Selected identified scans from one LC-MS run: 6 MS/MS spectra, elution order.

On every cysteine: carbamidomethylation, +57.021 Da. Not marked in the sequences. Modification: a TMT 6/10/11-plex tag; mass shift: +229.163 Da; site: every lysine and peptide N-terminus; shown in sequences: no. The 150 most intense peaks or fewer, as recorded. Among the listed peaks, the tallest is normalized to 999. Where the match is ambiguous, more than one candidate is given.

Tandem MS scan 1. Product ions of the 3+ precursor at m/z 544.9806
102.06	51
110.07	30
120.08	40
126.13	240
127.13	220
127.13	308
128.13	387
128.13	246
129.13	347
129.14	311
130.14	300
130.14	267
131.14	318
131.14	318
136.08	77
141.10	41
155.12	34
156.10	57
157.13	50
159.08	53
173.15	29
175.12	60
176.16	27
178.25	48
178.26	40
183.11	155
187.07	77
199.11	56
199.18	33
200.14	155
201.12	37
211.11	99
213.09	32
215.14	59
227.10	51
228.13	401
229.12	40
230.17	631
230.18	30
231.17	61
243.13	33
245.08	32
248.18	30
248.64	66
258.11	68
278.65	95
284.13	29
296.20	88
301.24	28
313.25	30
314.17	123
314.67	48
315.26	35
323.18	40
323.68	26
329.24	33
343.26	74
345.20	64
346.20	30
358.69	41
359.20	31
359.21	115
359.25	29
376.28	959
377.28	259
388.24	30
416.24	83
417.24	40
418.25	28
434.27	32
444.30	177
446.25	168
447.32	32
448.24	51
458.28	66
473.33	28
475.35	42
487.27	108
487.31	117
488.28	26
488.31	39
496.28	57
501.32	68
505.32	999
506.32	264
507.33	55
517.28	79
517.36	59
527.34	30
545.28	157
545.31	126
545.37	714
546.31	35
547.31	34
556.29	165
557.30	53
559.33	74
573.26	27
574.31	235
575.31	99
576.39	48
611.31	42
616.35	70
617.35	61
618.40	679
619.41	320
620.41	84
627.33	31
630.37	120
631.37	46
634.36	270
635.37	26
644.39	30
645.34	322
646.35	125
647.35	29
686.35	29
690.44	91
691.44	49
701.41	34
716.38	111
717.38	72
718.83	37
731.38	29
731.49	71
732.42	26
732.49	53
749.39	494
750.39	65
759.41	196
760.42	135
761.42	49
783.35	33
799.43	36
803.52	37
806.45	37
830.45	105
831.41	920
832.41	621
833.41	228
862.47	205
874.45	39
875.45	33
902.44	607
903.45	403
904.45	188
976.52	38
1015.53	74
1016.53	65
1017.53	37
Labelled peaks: y1 (376.28); y2 (505.32); y3 (618.40); y4 (731.49); b1 (359.21); b2 (487.27); b3 (574.31); b4 (645.34); b5 (716.38); b6 (831.41); b7 (902.44); b8 (1015.53); y1-NH3 (359.25); y2-H2O (487.31); b3-H2O (556.29); b4-H2O (627.33); a4 (617.35); a7 (874.45); internal-SA (159.08); internal-AD (187.07); internal-LE-CO (215.14); internal-LE (243.13); internal-AAD (258.11); imm. E (102.06); intact tag (230.17); reporter (126.13); reporter (127.13); reporter (127.13); reporter (128.13); reporter (128.13); reporter (129.13); reporter (129.14); reporter (130.14); reporter (130.14); reporter (131.14); reporter (131.14); intact tag isotope (231.17); y1 isotope (377.28); b2 isotope (488.28); y2-H2O isotope (488.31); y2 isotope (506.32); y2 2nd isotope (507.33); b3-H2O isotope (557.30); b3 isotope (575.31); y3 isotope (619.41); y3 2nd isotope (620.41); b4 isotope (646.35); b4 2nd isotope (647.35); b5 isotope (717.38); y4 isotope (732.49); b6 isotope (832.41); b6 2nd isotope (833.41); a7 isotope (875.45); b7 isotope (903.45); b7 2nd isotope (904.45); b8 isotope (1016.53); b8 2nd isotope (1017.53)
Best candidate: EQSAADAILEK, 99%
Modifications: only the fixed ones; Chemical formula: C65[13C]8H123N15[15N]2O24; Calculated mass: 1631.9136 Da; Matched intensity: 64%; Backbone bonds with an ion: 10 of 10; Taxon: Desulfitobacterium hafniense; Order not shown by the fragments: none

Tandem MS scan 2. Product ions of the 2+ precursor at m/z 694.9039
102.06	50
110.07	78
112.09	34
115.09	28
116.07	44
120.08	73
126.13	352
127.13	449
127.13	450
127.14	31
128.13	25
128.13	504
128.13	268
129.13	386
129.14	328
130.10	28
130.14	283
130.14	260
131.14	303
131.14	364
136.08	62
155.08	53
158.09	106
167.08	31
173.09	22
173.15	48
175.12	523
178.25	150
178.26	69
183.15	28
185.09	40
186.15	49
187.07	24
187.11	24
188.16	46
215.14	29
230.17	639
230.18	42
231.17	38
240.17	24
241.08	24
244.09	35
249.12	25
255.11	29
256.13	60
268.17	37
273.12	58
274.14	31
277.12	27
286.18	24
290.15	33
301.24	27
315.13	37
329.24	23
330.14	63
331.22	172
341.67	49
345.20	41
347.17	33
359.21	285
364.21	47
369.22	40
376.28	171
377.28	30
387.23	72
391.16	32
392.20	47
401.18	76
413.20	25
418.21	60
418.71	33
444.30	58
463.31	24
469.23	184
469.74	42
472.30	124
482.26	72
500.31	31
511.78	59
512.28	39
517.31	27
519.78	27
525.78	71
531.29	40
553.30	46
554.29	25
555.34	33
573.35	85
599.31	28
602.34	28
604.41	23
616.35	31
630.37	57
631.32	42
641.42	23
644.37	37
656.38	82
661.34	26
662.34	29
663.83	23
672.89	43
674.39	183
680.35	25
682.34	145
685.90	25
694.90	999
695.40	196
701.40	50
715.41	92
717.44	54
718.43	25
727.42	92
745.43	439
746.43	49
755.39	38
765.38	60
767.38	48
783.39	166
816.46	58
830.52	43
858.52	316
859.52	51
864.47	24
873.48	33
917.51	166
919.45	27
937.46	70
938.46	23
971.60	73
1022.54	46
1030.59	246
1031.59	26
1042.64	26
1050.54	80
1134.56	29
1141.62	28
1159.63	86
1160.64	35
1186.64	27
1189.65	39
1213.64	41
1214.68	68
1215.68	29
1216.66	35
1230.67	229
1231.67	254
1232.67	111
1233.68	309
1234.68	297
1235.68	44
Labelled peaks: y1 (175.12); y2 (290.15); y3 (347.17); y4 (418.21); y5 (531.29); y6 (644.37); y7 (715.41); y8 (816.46); y9 (917.51); y10 (1030.59); b1 (359.21); b2 (472.30); b3 (573.35); b4 (674.39); b5 (745.43); b6 (858.52); b7 (971.60); b8 (1042.64); b10 (1214.68); y1-NH3 (158.09); y2-NH3 (273.12); y3-NH3 (330.14); y4-NH3 (401.18); b3-H2O (555.34); b4-H2O (656.38); b5-H2O (727.42); a1 (331.22); a2 (444.30); a5 (717.44); a6 (830.52); p-H2O 2+ (685.90); p 2+ (694.90); internal-TA-H2O (155.08); internal-TA (173.09); internal-LT (215.14); internal-AGD (244.09); internal-TTA-H2O (256.13); internal-TAL-H2O (268.17); internal-TTA (274.14); internal-TAL (286.18); internal-LTTA (387.23); imm. E (102.06); imm. R-NH3 (112.09); intact tag (230.17); reporter (126.13); reporter (127.13); reporter (127.13); reporter (127.14); reporter (128.13); reporter (128.13); reporter (128.13); reporter (129.13); reporter (129.14); reporter (130.14); reporter (130.14); reporter (131.14); reporter (131.14); intact tag isotope (231.17); p 2+ isotope (695.40); a5 isotope (718.43); b5 isotope (746.43); b6 isotope (859.52); y10 isotope (1031.59); b10 isotope (1215.68)
Best candidate: ELTTALIAGDR, 99%
Modifications: only the fixed ones; Chemical formula: C57[13C]4H106N15[15N]O20; Calculated mass: 1387.7874 Da; Matched intensity: 67%; Backbone bonds with an ion: 10 of 10; Taxon: Desulfitobacterium hafniense; Order not shown by the fragments: none

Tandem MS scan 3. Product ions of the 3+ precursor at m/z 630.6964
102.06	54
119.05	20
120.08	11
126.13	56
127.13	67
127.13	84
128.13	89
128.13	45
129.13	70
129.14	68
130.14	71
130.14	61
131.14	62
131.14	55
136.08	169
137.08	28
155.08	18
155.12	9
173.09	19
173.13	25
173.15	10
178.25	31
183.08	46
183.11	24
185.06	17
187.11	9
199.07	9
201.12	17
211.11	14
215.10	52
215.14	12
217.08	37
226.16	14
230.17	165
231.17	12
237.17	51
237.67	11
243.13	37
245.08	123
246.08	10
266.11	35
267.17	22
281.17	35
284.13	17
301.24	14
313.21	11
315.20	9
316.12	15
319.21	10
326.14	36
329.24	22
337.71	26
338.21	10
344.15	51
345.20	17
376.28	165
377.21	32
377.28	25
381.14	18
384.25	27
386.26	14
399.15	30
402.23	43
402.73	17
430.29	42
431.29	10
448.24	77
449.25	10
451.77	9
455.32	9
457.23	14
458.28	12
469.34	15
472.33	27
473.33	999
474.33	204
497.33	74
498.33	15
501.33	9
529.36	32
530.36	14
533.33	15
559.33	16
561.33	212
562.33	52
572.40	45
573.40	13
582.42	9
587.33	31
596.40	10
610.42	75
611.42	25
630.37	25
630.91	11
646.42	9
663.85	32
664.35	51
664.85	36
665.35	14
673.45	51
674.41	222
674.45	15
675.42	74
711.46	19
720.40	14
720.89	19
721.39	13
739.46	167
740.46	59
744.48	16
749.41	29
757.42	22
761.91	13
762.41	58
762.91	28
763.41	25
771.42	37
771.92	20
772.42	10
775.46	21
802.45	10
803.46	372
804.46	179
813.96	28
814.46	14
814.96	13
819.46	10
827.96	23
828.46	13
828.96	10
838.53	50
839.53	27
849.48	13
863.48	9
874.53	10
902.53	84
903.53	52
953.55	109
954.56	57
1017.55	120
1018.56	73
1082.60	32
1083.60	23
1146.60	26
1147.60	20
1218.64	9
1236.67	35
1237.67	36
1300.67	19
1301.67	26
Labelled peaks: y1 (376.28); y2 (473.33); y2 2+ (237.17); y3 (572.40); y4 (673.45); y5 (744.48); b1 (377.21); b2 (448.24); b3 (561.33); b4 (674.41); b5 (803.46); b6 (902.53); b7 (1017.55); b8 (1146.60); y2-H2O (455.32); b2-CH4SO (384.25); b3-CH4SO (497.33); b4-CH4SO (610.42); b5-CH4SO (739.46); b6-CH4SO (838.53); b7-CH4SO (953.55); b8-CH4SO (1082.60); b10-H2O (1300.67); a3 (533.33); a4 (646.42); a5 (775.46); a6 (874.53); internal-AT-H2O (155.08); internal-AT (173.09); internal-TV-CO (173.13); internal-TV-H2O (183.11); internal-VD-CO (187.11); internal-TV (201.12); internal-VD (215.10); internal-LE-CO (215.14); internal-DE-CO (217.08); internal-LE (243.13); internal-DE (245.08); internal-DEA (316.12); internal-EVD-H2O (326.14); internal-EVD (344.15); internal-LEVD (457.23); imm. E (102.06); intact tag (230.17); reporter (126.13); reporter (127.13); reporter (127.13); reporter (128.13); reporter (128.13); reporter (129.13); reporter (129.14); reporter (130.14); reporter (130.14); reporter (131.14); reporter (131.14); intact tag isotope (231.17); y2 2+ isotope (237.67); internal-DE isotope (246.08); y1 isotope (377.28); b2 isotope (449.25); y2 isotope (474.33); b3-CH4SO isotope (498.33); b3 isotope (562.33); y3 isotope (573.40); b4-CH4SO isotope (611.42); y4 isotope (674.45); b4 isotope (675.42); b5-CH4SO isotope (740.46); b5 isotope (804.46); b6-CH4SO isotope (839.53); b6 isotope (903.53); b7-CH4SO isotope (954.56); b7 isotope (1018.56); b8-CH4SO isotope (1083.60); b8 isotope (1147.60); b10-H2O isotope (1301.67)
Best candidate: M(ox)ALLEVDEATVPK, 99%
Modifications: oxidation on M1; Chemical formula: C78[13C]8H146N16[15N]2O26S; Calculated mass: 1889.0585 Da; Matched intensity: 77%; Backbone bonds with an ion: 12 of 12; Taxon: Desulfitobacterium hafniense; Order not shown by the fragments: none

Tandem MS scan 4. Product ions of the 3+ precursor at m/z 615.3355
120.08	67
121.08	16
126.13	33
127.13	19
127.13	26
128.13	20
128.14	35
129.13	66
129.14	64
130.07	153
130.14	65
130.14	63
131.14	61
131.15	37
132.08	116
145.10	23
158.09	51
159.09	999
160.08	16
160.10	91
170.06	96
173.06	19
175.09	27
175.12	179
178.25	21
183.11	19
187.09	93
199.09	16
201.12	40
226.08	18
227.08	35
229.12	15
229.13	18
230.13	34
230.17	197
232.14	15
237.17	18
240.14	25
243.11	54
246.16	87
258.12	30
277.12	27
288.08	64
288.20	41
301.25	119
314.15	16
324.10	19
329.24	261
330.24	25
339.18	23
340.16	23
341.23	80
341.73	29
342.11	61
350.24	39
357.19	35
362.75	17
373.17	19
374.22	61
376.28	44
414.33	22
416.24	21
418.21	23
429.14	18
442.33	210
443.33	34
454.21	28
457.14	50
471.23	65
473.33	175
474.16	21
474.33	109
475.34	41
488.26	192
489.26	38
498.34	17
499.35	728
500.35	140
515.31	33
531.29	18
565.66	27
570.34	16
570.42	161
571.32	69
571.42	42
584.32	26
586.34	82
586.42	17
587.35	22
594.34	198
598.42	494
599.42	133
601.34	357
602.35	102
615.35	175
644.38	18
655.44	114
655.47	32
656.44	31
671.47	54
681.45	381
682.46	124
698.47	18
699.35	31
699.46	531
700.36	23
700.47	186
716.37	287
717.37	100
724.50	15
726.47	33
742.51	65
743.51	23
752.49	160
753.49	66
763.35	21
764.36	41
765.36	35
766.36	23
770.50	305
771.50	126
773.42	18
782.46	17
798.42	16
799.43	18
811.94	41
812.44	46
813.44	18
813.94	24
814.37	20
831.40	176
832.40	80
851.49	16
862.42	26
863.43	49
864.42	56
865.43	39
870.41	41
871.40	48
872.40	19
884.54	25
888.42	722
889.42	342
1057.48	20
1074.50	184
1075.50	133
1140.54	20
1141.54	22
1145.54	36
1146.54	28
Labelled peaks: y1 (175.12); y2 (246.16); y3 (374.22); y4 (488.26); y5 (601.34); y6 (716.37); y7 (831.40); y8 (888.42); y9 (1074.50); y10 (1145.54); b1 (329.24); b2 (442.33); b3 (499.35); b4 (598.42); b5 (699.46); b6 (770.50); y1-NH3 (158.09); y2-NH3 (229.13); y3-NH3 (357.19); y4-NH3 (471.23); y5-NH3 (584.32); y6-NH3 (699.35); y7-NH3 (814.37); y8-H2O (870.41); y8-NH3 (871.40); y9-NH3 (1057.48); b5-H2O (681.45); b6-H2O (752.49); a1 (301.25); a2 (414.33); a4 (570.42); a5 (671.47); a6 (742.51); internal-GD (173.06); internal-VT-H2O (183.11); internal-VT (201.12); internal-DL (229.12); internal-AW-CO (230.13); internal-NQ (243.11); internal-AW (258.12); internal-GDD (288.08); internal-NQA (314.15); internal-WGDD (474.16); imm. W (159.09); intact tag (230.17); reporter (126.13); reporter (127.13); reporter (127.13); reporter (128.13); reporter (128.14); reporter (129.13); reporter (129.14); reporter (130.14); reporter (130.14); reporter (131.14); reporter (131.15); imm. W isotope (160.10); b1 isotope (330.24); b2 isotope (443.33); y4 isotope (489.26); b3 isotope (500.35); a4 isotope (571.42); b4 isotope (599.42); y5 isotope (602.35); b5-H2O isotope (682.46); y6-NH3 isotope (700.36); b5 isotope (700.47); y6 isotope (717.37); a6 isotope (743.51); b6-H2O isotope (753.49); b6 isotope (771.50); y7 isotope (832.40); y8-NH3 isotope (872.40); y8 isotope (889.42); y9 isotope (1075.50); y10 isotope (1146.54)
Best candidate: VLGVTAWGDDLNQAR, 99%
Modifications: only the fixed ones; Chemical formula: C78[13C]4H131N22[15N]O25; Calculated mass: 1842.9791 Da; Matched intensity: 76%; Backbone bonds with an ion: 14 of 14; Taxon: Desulfitobacterium hafniense; Order not shown by the fragments: none

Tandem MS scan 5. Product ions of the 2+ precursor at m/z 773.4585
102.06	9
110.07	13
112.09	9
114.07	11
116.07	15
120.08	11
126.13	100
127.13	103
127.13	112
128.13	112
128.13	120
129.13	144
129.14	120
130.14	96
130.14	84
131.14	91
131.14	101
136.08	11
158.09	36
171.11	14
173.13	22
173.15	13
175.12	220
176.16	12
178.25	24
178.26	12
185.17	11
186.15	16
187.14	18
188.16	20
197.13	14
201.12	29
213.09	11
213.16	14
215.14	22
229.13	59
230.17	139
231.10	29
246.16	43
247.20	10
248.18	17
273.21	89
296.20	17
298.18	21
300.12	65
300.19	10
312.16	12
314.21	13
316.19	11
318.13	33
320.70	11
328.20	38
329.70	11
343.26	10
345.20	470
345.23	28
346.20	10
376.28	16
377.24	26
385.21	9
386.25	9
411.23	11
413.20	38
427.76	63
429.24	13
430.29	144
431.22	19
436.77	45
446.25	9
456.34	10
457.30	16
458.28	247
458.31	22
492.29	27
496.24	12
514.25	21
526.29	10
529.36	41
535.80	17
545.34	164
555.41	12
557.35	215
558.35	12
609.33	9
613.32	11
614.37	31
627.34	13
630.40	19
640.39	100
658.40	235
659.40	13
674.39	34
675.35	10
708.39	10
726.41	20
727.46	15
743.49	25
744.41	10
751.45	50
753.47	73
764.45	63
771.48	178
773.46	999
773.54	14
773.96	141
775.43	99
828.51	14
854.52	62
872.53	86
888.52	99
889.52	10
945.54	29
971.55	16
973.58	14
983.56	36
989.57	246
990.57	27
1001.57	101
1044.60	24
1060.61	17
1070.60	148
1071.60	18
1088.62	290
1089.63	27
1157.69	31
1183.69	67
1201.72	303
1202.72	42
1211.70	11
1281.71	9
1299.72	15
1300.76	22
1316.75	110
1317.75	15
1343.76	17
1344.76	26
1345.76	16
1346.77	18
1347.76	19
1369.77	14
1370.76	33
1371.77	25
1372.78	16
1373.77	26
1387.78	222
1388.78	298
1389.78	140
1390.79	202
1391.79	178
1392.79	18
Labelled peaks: y1 (175.12); y2 (246.16); y3 (345.23); y4 (458.31); y5 (545.34); y6 (674.39); y7 (775.43); y8 (888.52); y9 (989.57); y11 (1201.72); b1 (345.20); b2 (458.28); b3 (557.35); b4 (658.40); b5 (771.48); b6 (872.53); b7 (1001.57); b10 (1300.76); y1-NH3 (158.09); y2-NH3 (229.13); y3-NH3 (328.20); y9-H2O (971.55); b4-H2O (640.39); b5-H2O (753.47); b6-H2O (854.52); b7-H2O (983.56); b8-H2O (1070.60); b9-H2O (1183.69); a2 (430.29); a3 (529.36); a4 (630.40); a5 (743.49); a7 (973.58); p-H2O 2+ (764.45); p 2+ (773.46); internal-VA (171.11); internal-VT-CO (173.13); internal-IV-CO (185.17); internal-TI-CO (187.14); internal-TI-H2O (197.13); internal-VT (201.12); internal-TE-H2O (213.09); internal-IV (213.16); internal-TI (215.14); internal-TE (231.10); internal-IVT-H2O (296.20); internal-TIT-H2O (298.18); internal-TES-H2O (300.12); internal-SIV (300.19); internal-IVT (314.21); internal-TIT (316.19); internal-TES (318.13); internal-ESIV (429.24); internal-ITES (431.22); imm. E (102.06); imm. R-NH3 (112.09); intact tag (230.17); reporter (126.13); reporter (127.13); reporter (127.13); reporter (128.13); reporter (128.13); reporter (129.13); reporter (129.14); reporter (130.14); reporter (130.14); reporter (131.14); reporter (131.14); b1 isotope (346.20); b3 isotope (558.35); b4 isotope (659.40); p 2+ isotope (773.96); y8 isotope (889.52); y9 isotope (990.57); b8-H2O isotope (1071.60); y11 isotope (1202.72)
Best candidate: DIVTITESIVAR, 99%
Modifications: only the fixed ones; Chemical formula: C65[13C]4H121N16[15N]O22; Calculated mass: 1544.8977 Da; Matched intensity: 71%; Backbone bonds with an ion: 11 of 11; Taxon: Desulfitobacterium hafniense; Order not shown by the fragments: none

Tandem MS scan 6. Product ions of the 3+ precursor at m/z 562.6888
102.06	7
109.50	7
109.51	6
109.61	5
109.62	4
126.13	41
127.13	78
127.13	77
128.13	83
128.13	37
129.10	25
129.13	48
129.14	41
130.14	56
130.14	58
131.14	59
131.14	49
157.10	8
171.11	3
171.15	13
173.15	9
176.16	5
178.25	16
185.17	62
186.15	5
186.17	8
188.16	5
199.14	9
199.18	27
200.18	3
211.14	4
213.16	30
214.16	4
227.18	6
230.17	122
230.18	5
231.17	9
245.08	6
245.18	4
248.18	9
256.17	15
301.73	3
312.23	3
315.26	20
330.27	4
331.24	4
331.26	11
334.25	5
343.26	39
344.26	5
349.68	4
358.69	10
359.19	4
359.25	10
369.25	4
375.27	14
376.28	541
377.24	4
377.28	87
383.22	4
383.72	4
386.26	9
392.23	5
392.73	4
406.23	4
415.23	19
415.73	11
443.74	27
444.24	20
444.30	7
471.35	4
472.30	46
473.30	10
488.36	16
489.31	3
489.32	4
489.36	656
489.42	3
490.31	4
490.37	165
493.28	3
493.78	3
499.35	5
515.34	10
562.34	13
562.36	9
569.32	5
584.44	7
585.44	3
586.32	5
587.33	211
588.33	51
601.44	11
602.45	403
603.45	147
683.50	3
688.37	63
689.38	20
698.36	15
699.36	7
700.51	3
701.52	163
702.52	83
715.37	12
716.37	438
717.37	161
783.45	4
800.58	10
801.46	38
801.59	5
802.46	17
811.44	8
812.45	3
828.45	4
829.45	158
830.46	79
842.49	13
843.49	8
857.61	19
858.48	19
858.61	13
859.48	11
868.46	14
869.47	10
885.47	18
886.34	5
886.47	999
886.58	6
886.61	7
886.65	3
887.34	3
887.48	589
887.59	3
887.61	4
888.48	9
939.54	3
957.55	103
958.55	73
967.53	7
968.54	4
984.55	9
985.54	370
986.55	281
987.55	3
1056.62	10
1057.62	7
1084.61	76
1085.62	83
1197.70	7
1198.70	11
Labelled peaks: y1 (376.28); y2 (489.36); y2 2+ (245.18); y3 (602.45); y3 2+ (301.73); y4 (701.52); y5 (800.58); y6 (857.61); b1 (343.26); b2 (472.30); b3 (587.33); b4 (716.37); b5 (829.45); b6 (886.47); b7 (985.54); b8 (1084.61); b9 (1197.70); y1-NH3 (359.25); y2-H2O (471.35); y3-H2O (584.44); y4-H2O (683.50); b3-H2O (569.32); b4-H2O (698.36); b5-H2O (811.44); b6-H2O (868.46); b7-H2O (967.53); a1 (315.26); a2 (444.30); a4 (688.37); a5 (801.46); a6 (858.48); a7 (957.55); a8 (1056.62); internal-GV-CO (129.10); internal-GV (157.10); internal-LG (171.11); internal-VV-CO (171.15); internal-VL-CO (185.17); internal-VV (199.14); internal-LL-CO (199.18); internal-VL (213.16); internal-LL (227.18); internal-ED (245.08); internal-GVV (256.17); internal-VVL (312.23); internal-LGVV (369.25); imm. E (102.06); intact tag (230.17); reporter (126.13); reporter (127.13); reporter (127.13); reporter (128.13); reporter (128.13); reporter (129.13); reporter (129.14); reporter (130.14); reporter (130.14); reporter (131.14); reporter (131.14); internal-VL-CO isotope (186.17); internal-LL-CO isotope (200.18); internal-VL isotope (214.16); intact tag isotope (231.17); b1 isotope (344.26); y1 isotope (377.28); b2 isotope (473.30); y2 isotope (490.37); y3-H2O isotope (585.44); b3 isotope (588.33); y3 isotope (603.45); a4 isotope (689.38); b4-H2O isotope (699.36); y4 isotope (702.52); b4 isotope (717.37); y5 isotope (801.59); a5 isotope (802.46); b5-H2O isotope (812.45); b5 isotope (830.46); y6 isotope (858.61); a6 isotope (859.48); b6-H2O isotope (869.47); a7 isotope (958.55); b7-H2O isotope (968.54); b7 isotope (986.55); b7 2nd isotope (987.55); a8 isotope (1057.62); b8 isotope (1085.62)
Best candidate: LEDELGVVLLK, 99%
Modifications: only the fixed ones; Chemical formula: C72[13C]8H138N14[15N]2O22; Calculated mass: 1685.0381 Da; Matched intensity: 87%; Backbone bonds with an ion: 10 of 10; Taxon: Desulfitobacterium hafniense; Order not shown by the fragments: none

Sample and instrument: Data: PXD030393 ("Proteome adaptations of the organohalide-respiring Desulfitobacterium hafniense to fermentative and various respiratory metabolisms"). The sample analysed here came from Desulfitobacterium hafniense DCB-2. Conditions of this sample: strain: DCB-2; material: cells; extract: OFF-Gel peptide fraction; fraction: 01. Digestion: trypsin. Acquired on Orbitrap Fusion Lumos with HCD.